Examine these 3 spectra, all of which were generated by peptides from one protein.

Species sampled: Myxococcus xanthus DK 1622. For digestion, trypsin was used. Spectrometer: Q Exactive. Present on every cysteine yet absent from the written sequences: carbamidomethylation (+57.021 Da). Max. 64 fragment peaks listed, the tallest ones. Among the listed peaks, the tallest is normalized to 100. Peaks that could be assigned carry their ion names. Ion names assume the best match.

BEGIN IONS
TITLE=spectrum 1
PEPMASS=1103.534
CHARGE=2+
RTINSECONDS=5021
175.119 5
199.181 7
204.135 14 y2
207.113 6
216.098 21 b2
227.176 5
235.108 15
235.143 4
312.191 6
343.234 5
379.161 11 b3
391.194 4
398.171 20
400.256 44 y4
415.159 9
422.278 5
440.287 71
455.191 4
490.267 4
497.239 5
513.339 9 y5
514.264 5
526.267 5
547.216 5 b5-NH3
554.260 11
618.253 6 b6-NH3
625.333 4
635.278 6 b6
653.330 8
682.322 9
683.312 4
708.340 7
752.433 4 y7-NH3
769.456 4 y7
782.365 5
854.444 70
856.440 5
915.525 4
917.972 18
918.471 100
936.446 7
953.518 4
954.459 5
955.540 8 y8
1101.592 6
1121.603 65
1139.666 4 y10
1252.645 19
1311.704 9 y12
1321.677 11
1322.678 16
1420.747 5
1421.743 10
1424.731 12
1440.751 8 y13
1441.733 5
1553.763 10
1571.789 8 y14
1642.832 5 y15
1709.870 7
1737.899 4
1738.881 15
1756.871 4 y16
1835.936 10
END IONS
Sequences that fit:
#1 SQYANAMEGDALWQQLPVGK: almost certain

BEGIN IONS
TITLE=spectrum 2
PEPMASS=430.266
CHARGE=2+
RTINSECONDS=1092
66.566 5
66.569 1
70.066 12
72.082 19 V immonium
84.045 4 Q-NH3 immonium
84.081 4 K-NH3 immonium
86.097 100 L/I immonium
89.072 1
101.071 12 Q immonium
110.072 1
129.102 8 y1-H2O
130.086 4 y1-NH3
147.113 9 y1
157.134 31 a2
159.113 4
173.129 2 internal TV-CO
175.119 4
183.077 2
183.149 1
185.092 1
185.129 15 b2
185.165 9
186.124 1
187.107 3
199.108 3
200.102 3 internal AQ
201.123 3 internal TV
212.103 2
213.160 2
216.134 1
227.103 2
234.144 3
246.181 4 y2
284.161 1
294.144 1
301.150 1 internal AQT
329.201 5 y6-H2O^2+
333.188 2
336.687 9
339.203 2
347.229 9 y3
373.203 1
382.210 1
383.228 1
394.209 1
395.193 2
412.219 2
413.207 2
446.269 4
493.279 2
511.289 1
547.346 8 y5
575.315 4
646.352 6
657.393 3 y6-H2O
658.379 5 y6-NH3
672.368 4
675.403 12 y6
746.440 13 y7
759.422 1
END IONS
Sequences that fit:
#1 LAQTVTVK: almost certain

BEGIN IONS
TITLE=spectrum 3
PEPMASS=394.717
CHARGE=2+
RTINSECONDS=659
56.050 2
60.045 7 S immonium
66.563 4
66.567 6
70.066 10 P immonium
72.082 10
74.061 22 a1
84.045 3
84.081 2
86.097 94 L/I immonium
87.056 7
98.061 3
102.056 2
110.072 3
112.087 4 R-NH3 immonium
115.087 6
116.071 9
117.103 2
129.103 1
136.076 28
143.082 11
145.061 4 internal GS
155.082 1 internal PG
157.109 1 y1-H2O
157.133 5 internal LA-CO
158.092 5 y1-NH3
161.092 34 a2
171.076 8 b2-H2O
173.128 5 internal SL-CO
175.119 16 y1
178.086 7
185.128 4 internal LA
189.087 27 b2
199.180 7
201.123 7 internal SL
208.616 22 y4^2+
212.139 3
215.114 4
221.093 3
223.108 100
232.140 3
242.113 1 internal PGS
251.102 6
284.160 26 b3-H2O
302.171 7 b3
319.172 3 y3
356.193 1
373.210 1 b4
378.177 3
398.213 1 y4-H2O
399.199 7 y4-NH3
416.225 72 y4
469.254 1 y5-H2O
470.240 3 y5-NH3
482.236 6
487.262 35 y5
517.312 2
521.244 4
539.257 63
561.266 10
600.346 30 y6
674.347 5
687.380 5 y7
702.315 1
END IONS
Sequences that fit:
#1 TSLAPGSR: almost certain

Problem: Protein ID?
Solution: Aconitate hydratase (acnA, Q1DCK3).

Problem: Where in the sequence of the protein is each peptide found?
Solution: LAQTVTVK (423-430), TSLAPGSR (483-490), SQYANAMEGDALWQQLPVGK (625-644).

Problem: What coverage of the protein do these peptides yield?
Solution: The peptides include 36 of the 909 residues of the protein (4%).